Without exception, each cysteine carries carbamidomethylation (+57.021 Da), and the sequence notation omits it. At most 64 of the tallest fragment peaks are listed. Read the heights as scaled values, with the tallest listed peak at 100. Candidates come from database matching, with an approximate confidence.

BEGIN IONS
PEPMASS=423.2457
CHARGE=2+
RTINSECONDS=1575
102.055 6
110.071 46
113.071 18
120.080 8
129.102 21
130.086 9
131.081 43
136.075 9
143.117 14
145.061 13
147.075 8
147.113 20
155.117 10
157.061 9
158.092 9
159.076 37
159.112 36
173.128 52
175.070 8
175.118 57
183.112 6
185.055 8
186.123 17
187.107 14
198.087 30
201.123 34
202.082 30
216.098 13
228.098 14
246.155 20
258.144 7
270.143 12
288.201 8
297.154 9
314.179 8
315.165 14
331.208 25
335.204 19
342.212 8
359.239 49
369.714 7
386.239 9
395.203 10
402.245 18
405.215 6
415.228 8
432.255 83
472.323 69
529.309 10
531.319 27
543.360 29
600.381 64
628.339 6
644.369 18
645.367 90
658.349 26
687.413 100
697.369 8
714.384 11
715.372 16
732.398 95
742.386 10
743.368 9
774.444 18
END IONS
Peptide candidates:
#1 ASSGAILAR, probability 0.99
PTMs: none; Precursor mass error: +0.2 ppm; Matched intensity: 38%; Cleavages seen: 8 of 8; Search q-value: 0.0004; Precursor neutral mass: 844.477 Da; Order taken from the database: none
Ions assigned: {"131.08": "a2", "158.09": "y1-NH3", "159.08": "b2", "175.12": "y1", "198.09": "int(SGA-H2O)", "216.10": "int(SGA)", "228.10": "b3-H2O", "246.16": "y2", "335.20": "y7-H2O++", "342.21": "y3-NH3", "359.24": "y3", "472.32": "y4", "543.36": "y5", "600.38": "y6", "687.41": "y7", "774.44": "y8"}
Probably co-isolated: LSNVTGVR/2 at m/z 423.25, with b2 201.12, b3 315.17, y3 331.21, y4 432.26, y6 645.37, y7 732.40

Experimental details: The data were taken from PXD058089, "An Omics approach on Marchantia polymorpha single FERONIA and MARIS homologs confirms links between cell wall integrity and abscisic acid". Sample: Marchantia polymorpha. The sample: run type: fraction series; material: thallus with rhizoids; pooled conditions: Tak-1, Tak-2, Mpfer-1, Mpmri-1; extract: strong cation exchange fractionation; fraction: SCX fraction 6. The protein sample was treated with trypsin for digestion. Instrument used: Q Exactive Plus. Fragmentation used: HCD.